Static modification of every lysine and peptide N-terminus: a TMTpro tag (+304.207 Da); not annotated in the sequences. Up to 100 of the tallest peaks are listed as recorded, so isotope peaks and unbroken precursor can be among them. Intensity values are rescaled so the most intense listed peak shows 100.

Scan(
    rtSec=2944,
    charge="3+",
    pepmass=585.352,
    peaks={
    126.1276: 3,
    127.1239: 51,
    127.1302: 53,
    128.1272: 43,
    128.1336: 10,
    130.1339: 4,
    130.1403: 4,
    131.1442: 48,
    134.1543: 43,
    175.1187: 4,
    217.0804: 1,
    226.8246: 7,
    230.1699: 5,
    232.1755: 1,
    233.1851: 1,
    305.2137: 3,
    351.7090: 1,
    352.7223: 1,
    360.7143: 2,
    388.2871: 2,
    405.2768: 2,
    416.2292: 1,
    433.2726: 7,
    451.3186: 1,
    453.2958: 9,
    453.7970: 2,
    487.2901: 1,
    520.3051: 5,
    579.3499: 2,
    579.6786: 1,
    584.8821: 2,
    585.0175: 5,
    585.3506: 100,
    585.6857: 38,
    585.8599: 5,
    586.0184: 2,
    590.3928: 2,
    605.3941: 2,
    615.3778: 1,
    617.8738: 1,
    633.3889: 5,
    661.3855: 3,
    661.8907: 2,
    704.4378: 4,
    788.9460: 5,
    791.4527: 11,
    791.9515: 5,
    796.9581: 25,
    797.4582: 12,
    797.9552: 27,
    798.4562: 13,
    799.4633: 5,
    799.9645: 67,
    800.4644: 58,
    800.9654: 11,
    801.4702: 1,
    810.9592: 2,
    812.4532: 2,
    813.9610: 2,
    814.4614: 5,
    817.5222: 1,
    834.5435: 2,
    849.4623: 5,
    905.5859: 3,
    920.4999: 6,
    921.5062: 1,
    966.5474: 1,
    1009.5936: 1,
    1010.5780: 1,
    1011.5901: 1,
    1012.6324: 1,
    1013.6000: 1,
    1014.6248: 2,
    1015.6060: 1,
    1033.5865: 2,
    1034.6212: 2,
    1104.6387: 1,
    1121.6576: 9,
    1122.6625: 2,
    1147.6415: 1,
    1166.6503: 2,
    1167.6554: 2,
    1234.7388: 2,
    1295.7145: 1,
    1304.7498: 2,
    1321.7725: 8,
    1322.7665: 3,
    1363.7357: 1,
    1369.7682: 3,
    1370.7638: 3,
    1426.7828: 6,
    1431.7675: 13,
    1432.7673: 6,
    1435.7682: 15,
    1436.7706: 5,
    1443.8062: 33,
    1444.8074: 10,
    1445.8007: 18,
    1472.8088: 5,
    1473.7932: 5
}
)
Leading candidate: QSISEAINKR (0.99)
Modified residues: only the fixed ones
Intensity explained: 54%
Bond coverage: 8 of 9
Matched peaks: 126.1276 (reporter ion), 127.1239 (reporter ion), 127.1302 (reporter ion), 128.1272 (reporter ion), 128.1336 (reporter ion), 130.1339 (reporter ion), 130.1403 (reporter ion), 131.1442 (reporter ion), 134.1543 (reporter ion), 175.1187 (y1), 305.2137 (intact tag), 352.7223 (y3-17^2), 405.2768 (a1), 433.2726 (b1), 453.2958 (y5^2), 453.7970 (y5^2 isotope), 520.3051 (b2), 579.3499 (parent-18^3), 585.3506 (parent^3), 585.6857 (parent^3 isotope), 586.0184 (parent^3 2nd isotope), 590.3928 (y2-17), 605.3941 (a3), 615.3778 (b3-18), 617.8738 (y8^2), 633.3889 (b3), 661.3855 (y9^2), 661.8907 (y9^2 isotope), 704.4378 (y3-17), 817.5222 (y4-17), 834.5435 (y4), 849.4623 (b5), 905.5859 (y5), 920.4999 (b6), 921.5062 (b6 isotope), 1033.5865 (b7), 1034.6212 (y6), 1104.6387 (y7-17), 1121.6576 (y7), 1122.6625 (y7 isotope), 1234.7388 (y8), 1304.7498 (y9-17), 1321.7725 (y9), 1322.7665 (y9 isotope)

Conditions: Proteolysis was carried out with trypsin. Spectra were acquired on Orbitrap Fusion Lumos.